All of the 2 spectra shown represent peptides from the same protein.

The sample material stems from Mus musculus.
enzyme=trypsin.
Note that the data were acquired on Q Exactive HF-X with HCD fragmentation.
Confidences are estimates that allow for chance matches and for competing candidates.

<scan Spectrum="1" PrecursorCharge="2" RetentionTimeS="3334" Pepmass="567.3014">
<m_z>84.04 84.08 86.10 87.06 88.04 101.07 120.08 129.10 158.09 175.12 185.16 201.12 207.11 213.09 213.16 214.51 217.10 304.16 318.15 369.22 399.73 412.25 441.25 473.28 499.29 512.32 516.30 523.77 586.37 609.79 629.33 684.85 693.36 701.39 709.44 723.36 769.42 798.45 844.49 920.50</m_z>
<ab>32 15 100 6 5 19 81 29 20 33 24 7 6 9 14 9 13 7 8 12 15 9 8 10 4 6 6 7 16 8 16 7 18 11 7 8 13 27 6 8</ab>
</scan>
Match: FSTPDLALNR
How sure: confident
Alternative assignments: n/a
Matched peaks:
86.10 → Imm-L/I
87.06 → Imm-N
88.04 → Imm-D
120.08 → Imm-F
158.09 → y1-NH3+
175.12 → y1+
207.11 → a2+
213.09 → PD internal
217.10 → b2-H2O+
318.15 → b3-H2O+
399.73 → y7++
412.25 → LALN internal
441.25 → y8-H2O++
473.28 → y4+
586.37 → y5+
701.39 → y6+
798.45 → y7+

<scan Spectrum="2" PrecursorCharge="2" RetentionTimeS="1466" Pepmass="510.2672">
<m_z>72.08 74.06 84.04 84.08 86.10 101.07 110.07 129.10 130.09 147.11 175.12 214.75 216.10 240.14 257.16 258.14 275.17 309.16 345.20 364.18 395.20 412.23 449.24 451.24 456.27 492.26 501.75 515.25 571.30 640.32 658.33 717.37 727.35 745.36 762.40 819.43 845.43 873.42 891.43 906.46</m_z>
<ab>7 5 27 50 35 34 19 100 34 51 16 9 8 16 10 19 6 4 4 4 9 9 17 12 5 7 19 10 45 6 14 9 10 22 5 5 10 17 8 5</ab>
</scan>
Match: RLWDSSQK
How sure: confident
Alternative assignments: n/a
Matched peaks:
84.04 → Imm-Q-NH3
84.08 → Imm-K-NH3
86.10 → Imm-L/I
101.07 → Imm-Q
129.10 → y1-H2O+
130.09 → y1-NH3+
147.11 → y1+
216.10 → SQ internal
257.16 → y2-H2O+
258.14 → y2-NH3+
275.17 → y2+
364.18 → b6-H2O++
449.24 → y4+
456.27 → b3+
501.75 → prec-NH3++
571.30 → b4+
640.32 → b5-H2O+
658.33 → b5+
717.37 → a6+
727.35 → b6-H2O+
745.36 → b6+
845.43 → y7-H2O+
873.42 → b7+

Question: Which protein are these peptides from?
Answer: Nucleus accumbens-associated protein 1 (Nacc1, Q7TSZ8).

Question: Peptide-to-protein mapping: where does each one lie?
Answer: RLWDSSQK (183-190), FSTPDLALNR (207-216).

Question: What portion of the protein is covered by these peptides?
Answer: The peptides cover 18 of the 514 residues, i.e. 4%.